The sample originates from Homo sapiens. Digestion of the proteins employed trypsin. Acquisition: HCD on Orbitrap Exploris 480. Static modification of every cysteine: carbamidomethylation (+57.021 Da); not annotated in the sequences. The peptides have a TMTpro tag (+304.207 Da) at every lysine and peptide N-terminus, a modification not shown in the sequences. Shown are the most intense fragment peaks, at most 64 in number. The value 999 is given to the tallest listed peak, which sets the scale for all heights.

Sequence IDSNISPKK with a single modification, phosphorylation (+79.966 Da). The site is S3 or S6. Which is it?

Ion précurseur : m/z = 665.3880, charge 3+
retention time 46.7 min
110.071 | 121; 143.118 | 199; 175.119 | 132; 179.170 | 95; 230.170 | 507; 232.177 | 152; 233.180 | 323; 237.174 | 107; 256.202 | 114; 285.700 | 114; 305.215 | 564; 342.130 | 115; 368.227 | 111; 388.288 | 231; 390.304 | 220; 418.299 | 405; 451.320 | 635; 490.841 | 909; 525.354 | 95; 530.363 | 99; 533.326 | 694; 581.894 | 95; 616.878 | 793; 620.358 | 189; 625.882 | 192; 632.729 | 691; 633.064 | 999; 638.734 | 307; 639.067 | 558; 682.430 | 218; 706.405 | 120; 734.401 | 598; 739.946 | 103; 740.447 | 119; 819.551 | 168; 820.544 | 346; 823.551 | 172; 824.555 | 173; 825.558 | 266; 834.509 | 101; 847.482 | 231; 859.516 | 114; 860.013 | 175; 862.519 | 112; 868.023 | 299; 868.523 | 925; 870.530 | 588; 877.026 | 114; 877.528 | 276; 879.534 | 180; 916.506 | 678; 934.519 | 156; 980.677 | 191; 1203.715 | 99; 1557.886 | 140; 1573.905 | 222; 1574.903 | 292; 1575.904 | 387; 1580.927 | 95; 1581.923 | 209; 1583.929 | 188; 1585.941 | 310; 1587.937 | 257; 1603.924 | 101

IDSNIS(ph)PKK, with S6 as the site. With the modification on S6 there is a fit to b3 at 620.358, b4 at 734.401 and b5 at 847.482; with it on S3 there is not.

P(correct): 99%
Peak labels: 451.320 [y1], 980.677 [y3], 490.841 [y3++], 418.299 [b1], 533.326 [b2], 620.358 [b3], 734.401 [b4], 847.482 [b5], 525.354 [y4-H3PO4++], 581.894 [y5-H3PO4++], 682.430 [y7-H3PO4++], 739.946 [y8-H3PO4++], 916.506 [b6-H3PO4], 390.304 [a1], 706.405 [a4], 632.729 [parent-H3PO4+++], 305.215 [intact tag], 633.064 [parent-H3PO4+++ isotope], 740.447 [y8-H3PO4++ isotope]